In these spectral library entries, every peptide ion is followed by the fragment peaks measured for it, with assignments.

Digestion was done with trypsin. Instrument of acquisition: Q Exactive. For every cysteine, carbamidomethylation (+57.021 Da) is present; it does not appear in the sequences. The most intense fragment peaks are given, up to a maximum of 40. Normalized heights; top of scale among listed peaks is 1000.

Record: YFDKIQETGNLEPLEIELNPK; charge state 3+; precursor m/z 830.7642
(102.055,182) imm(E)
(120.081,401) imm(F)
(129.102,397) y1-H2O
(136.076,1000) imm(Y)
(147.114,75) y1
(175.119,72)
(183.149,438) int(PL-CO)
(187.144,104)
(200.140,72)
(211.144,331) int(PL)
(215.140,166)
(226.156,77) y2-H2O
(244.130,214) int(DK)
(244.165,549) y2
(273.120,64) int(TGN)
(283.143,569) a2
(311.137,112) b2
(340.188,560) int(LEP)
(341.185,166) y3-NH3
(357.176,125) int(NLE)
(358.209,269) y3
(453.271,163) int(LEPL)
(471.292,151) y4
(485.261,341) int(LEIE)
(554.252,65) b4
(582.317,431) y5-H2O
(600.335,272) y5
(626.278,70)
(667.343,227) b5
(695.397,171) y6-H2O
(696.351,111)
(713.422,380) y6
(842.453,353) y7
(955.534,95) y8
(1052.602,579) y9
(1053.594,596)
(1186.485,66)
(1196.557,146) b10
(1850.812,79)
(1913.335,82)
Chance of being right: 99%

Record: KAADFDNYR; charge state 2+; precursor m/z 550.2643
(101.108,78) a1
(102.056,275)
(110.072,59)
(120.081,167) imm(F)
(129.066,91)
(129.103,1000)
(130.086,60)
(136.076,100) imm(Y)
(147.077,102)
(147.113,74)
(155.118,146)
(157.061,108)
(158.092,37) y1-NH3
(175.072,87)
(175.120,227) y1
(182.129,83) b2-H2O
(183.114,89) b2-NH3
(195.076,37)
(197.129,38)
(199.071,69)
(200.140,37) b2
(215.139,73)
(217.082,43)
(240.099,33)
(258.109,111) int(AAD)
(286.104,115)
(425.191,36)
(435.198,48) y3-NH3
(443.283,39)
(452.224,383) y3
(567.253,45) y4
(600.284,33)
(618.293,78)
(682.287,114)
(714.322,587) y5
(731.364,36)
(829.349,227) y6
(900.388,608) y7
(971.425,901) y8
(981.412,36)
Chance of being right: 99%

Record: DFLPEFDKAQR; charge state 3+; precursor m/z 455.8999
(101.070,124) imm(Q)
(120.081,517) imm(F)
(129.103,196)
(130.065,68)
(130.087,41)
(131.118,42)
(136.076,45)
(142.123,36)
(147.113,90)
(172.076,42)
(175.087,166)
(175.119,151) y1
(187.145,939)
(190.086,48)
(199.108,338) int(PE-CO)
(215.140,184)
(217.098,68)
(226.120,52)
(226.155,68)
(227.103,236) int(PE)
(235.108,1000) a2
(242.151,307)
(244.166,404)
(263.103,180) b2
(285.228,62)
(303.177,33) y2
(341.219,306)
(357.251,95)
(374.216,123) y3
(502.312,387) y4
(567.352,41)
(584.375,75)
(617.340,190) y5
(697.462,207)
(747.374,32) y6-NH3
(764.406,511) y6
(875.431,151)
(893.453,256) y7
(894.446,119)
(990.499,397) y8
Chance of being right: 99%